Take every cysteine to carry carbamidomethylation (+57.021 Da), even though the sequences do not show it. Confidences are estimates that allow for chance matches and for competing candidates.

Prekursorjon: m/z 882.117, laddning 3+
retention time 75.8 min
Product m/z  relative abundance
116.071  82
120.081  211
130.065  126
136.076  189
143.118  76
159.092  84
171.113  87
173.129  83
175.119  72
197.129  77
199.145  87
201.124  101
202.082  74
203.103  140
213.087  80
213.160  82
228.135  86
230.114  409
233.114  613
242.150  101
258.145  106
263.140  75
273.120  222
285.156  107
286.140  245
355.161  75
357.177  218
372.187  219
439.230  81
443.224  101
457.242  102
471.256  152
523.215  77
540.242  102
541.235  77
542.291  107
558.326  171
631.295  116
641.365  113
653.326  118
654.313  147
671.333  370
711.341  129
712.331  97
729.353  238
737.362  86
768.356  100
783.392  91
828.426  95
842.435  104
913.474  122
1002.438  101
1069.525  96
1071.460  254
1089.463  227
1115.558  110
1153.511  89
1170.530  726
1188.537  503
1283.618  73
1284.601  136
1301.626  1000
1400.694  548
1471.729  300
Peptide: ADVASNLTDDSVIVALGGTAAVSNAVVD
Match probability: 90%
Intensity explained: 66%; Specificity: one end was not made by the enzyme; Stretches of unproven order: A1-V3, S5-L7, T8-D10, L16-V26, V27-D28
Ion assignments: 1301.626 (b13), 1170.530 (b12-H2O), 233.114 (y2), 1400.694 (b14), 1188.537 (b12), 230.114 (int(GTA)), 671.333 (b7), 1471.729 (b15), 1071.460 (b11-H2O), 286.140 (b3), 1089.463 (b11), 273.120 (int(ASN)), 372.187 (int(VASN)), 357.177 (b4), 654.313 (b7-NH3), 1284.601 (b13-NH3), 653.326 (b7-H2O), 285.156 (int(NAV)), 258.145 (a3), 540.242 (b6-H2O), 242.150 (int(ALG)), 1002.438 (b10), 171.113 (int(VA)), 199.145 (int(VV)), 228.135 (int(NL)), 213.160 (int(VI)), 143.118 (int(VA-CO)), 202.082 (int(SN)), 1283.618 (b13-H2O)

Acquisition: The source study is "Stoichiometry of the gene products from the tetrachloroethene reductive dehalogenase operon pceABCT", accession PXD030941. enzyme=trypsin. Tandem mass spectra were obtained on Orbitrap Exploris 480.